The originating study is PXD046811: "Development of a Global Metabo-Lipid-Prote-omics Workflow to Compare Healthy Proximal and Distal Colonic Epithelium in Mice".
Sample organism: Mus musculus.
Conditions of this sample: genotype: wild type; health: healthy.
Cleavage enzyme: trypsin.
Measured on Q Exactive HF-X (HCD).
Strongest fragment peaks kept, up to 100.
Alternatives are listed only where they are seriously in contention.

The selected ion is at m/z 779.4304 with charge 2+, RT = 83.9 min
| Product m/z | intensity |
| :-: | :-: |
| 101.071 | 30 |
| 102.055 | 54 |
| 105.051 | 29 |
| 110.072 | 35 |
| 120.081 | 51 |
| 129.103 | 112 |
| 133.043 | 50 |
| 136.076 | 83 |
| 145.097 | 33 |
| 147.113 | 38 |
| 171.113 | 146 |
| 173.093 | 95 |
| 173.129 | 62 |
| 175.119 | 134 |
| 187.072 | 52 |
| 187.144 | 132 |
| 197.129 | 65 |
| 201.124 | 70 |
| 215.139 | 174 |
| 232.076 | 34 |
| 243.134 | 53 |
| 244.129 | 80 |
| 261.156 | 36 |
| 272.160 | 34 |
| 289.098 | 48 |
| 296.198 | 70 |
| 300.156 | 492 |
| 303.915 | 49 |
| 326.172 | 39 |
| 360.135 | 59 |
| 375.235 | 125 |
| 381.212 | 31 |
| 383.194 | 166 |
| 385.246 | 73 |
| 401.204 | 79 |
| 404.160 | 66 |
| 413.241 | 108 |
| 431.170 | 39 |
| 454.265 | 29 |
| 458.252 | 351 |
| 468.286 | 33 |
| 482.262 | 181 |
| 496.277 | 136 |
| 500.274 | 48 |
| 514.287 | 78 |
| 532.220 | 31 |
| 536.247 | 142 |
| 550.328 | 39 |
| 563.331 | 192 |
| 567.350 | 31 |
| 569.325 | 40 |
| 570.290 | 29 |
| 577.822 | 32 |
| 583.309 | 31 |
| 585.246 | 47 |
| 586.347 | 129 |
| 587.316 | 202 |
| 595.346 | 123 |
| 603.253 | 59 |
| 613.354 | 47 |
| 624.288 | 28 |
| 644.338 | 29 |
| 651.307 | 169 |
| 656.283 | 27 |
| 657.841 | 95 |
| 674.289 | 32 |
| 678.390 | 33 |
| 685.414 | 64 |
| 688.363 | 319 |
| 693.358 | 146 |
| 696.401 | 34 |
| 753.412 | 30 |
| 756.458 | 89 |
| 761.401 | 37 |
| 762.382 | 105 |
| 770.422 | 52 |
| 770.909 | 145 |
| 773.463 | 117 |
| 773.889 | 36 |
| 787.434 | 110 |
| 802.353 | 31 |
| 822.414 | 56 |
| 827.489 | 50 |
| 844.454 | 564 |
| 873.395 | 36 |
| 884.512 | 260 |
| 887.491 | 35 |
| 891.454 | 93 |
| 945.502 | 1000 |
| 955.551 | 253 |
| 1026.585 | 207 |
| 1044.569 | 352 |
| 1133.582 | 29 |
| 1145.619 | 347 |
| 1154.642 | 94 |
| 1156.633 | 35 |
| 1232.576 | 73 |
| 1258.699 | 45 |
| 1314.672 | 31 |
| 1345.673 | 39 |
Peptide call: LGELTVTGVTPDSLR
Posterior probability: 0.99
Modifications: none
Theoretical neutral mass: 1556.8410 Da
Precursor mass error: +3.4 ppm
Intensity explained: 52%
Bond coverage: 11 of 14
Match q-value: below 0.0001
Observed mass: 1556.846 Da
Matched peaks: y1 at 175.119, y3 at 375.235, y5 at 587.316, y6 at 688.363, y7 at 787.434, y8 at 844.454, y9 at 945.502, y10 at 1044.569, y11 at 1145.619, y12 at 1258.699, b2 at 171.113, b3 at 300.156, b4 at 413.241, b5 at 514.287, b6 at 613.354, y5-NH3 at 570.290, b5-H2O at 496.277, b6-H2O at 595.346, b8-H2O at 753.412, a3 at 272.160, a4 at 385.246, precursor-H2O^2 at 770.422, precursor-NH3^2 at 770.909, int. TV-CO at 173.129, int. GE at 187.072, int. LT-CO at 187.144, int. LT-H2O at 197.129, int. TV at 201.124, int. LT at 215.139, int. EL at 243.134, int. GELT at 401.204, imm(E) at 102.055